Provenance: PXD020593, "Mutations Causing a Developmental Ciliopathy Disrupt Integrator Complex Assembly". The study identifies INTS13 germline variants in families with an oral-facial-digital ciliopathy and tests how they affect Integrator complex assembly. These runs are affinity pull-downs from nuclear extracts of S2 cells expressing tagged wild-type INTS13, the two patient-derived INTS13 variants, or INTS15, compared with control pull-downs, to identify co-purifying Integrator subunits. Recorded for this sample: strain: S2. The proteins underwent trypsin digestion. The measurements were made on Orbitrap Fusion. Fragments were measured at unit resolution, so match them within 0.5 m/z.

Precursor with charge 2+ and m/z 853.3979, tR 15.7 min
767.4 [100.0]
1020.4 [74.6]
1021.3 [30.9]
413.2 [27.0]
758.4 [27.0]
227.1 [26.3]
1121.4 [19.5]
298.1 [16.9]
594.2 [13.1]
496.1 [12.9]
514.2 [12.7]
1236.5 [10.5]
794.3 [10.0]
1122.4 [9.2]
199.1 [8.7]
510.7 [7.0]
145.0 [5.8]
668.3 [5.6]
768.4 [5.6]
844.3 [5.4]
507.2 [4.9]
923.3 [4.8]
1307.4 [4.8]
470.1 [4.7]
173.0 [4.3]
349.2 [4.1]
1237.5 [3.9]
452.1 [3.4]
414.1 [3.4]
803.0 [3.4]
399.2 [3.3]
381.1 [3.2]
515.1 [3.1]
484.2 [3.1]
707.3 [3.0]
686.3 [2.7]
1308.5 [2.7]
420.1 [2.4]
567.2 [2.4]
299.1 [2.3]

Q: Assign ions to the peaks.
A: 767.4 = y15++ | 1020.4 = y10 | 1021.3 = y10 13C | 758.4 = y15-H2O++ | 1121.4 = y11 | 594.2 = y6 | 1236.5 = y12 | 794.3 = y8 | 1122.4 = y11 13C | 510.7 = y10++ | 145.0 = a2 | 668.3 = b7-H2O | 844.3 = parent-H2O++ | 507.2 = y5 | 923.3 = y9 | 1307.4 = y13 | 470.1 = b5 | 173.0 = b2 | 349.2 = y3 | 1237.5 = y12 13C | 452.1 = b5-H2O | 803.0 = y16++ | 399.2 = b4 | 381.1 = b4-H2O | 707.3 = y7 | 686.3 = b7 | 1308.5 = y13 13C | 420.1 = y4 | 567.2 = b6-H2O

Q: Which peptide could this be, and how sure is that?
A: TAPEADTPESLSSASSR - 0.99

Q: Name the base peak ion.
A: The ion y15++ gives the peak at m/z 767.4; it corresponds to the last 15 residues (PEADTPESLSSASSR), charge 2+.

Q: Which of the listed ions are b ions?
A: b2, b4, b5 and b7.

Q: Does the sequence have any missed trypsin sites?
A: None.